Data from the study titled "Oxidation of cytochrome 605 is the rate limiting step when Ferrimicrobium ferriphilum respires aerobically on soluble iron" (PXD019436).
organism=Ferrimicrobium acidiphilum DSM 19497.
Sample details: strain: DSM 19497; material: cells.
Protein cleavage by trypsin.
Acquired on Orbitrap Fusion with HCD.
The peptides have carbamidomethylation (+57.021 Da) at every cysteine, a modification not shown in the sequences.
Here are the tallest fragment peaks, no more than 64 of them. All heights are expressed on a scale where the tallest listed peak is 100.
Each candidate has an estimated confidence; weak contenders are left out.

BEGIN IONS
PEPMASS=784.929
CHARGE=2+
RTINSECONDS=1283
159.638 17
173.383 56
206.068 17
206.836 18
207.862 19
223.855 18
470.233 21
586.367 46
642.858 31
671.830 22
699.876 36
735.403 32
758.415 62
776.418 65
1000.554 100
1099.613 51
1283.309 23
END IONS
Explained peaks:
- 470.233: b5
- 586.367: y6
- 642.858: y13++
- 699.876: y14++
- 735.403: y15++
- 758.415: y8
- 776.418: p-NH3++
- 1000.554: y10
- 1099.613: y11
ID: VANNAVNKGDVLGAAR
Confidence: fairly high
Competing matches: none in contention
Modifications: none
Calculated mass: 1567.8431 Da
Matched intensity: 70%
Cleavages seen: 7 of 15
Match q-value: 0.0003
Source protein: Cyclic pyranopterin monophosphate synthase (moaC, A0A0D8FXC7)
Specificity: one end was not made by the enzyme